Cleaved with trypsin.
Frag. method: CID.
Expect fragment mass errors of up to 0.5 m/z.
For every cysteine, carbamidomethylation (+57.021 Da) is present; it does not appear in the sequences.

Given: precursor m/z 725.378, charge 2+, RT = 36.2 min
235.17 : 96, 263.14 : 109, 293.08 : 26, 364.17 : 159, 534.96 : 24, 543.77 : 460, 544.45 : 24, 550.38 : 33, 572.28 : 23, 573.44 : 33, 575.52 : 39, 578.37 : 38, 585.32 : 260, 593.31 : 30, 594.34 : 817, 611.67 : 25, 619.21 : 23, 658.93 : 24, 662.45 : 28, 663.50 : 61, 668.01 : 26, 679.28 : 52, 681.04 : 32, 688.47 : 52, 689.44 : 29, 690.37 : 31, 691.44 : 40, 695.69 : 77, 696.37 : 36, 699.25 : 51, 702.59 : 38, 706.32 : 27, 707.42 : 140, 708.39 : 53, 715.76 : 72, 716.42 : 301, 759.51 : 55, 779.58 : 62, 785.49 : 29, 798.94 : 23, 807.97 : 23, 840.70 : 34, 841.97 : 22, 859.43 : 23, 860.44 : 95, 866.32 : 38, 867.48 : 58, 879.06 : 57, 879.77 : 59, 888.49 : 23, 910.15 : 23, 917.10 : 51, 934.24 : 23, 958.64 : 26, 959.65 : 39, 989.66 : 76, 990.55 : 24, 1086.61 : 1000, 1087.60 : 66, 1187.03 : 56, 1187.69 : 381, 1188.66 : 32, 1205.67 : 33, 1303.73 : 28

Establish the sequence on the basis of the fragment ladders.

The neutral mass of the precursor (m/z 725.378, 2+) is 1448.741 Da.

y ions: C-terminus first, starting mass water plus a proton (19.018):
y ion 573.44: +554.42 = residues left unassigned
y ion 688.47: +115.03 = D
y ion 759.51: +71.04 = A
y ion 860.44: +100.93 = T
y ion 989.66: +129.22 = E
y ion 1086.61: +96.95 = P
y ion 1187.69: +101.08 = T
The last y ion falls 262.06 short of MH+, which corresponds to maybe D + F, or D + M(+15.99), or M + M, or V + Y; order not shown

Beginning at a proton (1.007), read the b ions from the N-terminus:
b2 263.14: +262.13 = maybe D + F, or D + M(+15.99), or M + M, or V + Y; order not shown
b3 364.17: +101.03 = T
b ion 691.44: +327.27 = residues left unassigned
b ion 990.55: +299.11 = maybe L/I + W; order not shown
b ion 1303.73: +313.18 = residues left unassigned
How far from the last b ion to MH+ minus water? 128.01 = K/Q

Between the cleavages of b 990.55 and y 573.44, by the precursor mass: 113.23 = L/I

Sequence with mass gaps: [262.13 Da]TPETADL[313.18 Da](K/Q). Mass does not tell L from I, so L stands for either.

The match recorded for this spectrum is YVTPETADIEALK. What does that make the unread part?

The gap of 262.13 is YV, calculated 262.132.
The gap of 313.18 is EAL, calculated 313.164.
Its calculated mass is 1448.740 Da, and the precursor gives 1448.741.

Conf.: high, 99%
What each peak is:
* 1086.61 = y10
* 594.34 = y11^2
* 543.77 = y10^2
* 1187.69 = y11
* 716.42 = precursor-H2O^2
* 585.32 = y11-H2O^2
* 364.17 = b3
* 263.14 = b2
* 235.17 = a2
* 860.44 = y8
* 989.66 = y9
* 1087.60 = y10 M+1
* 759.51 = y7
* 688.47 = y6
* 691.44 = b6
* 573.44 = y5
* 1188.66 = y11 M+1
* 689.44 = y6 M+1
* 1303.73 = b12
* 990.55 = b9
* 572.28 = b5-H2O
* 859.43 = b8-H2O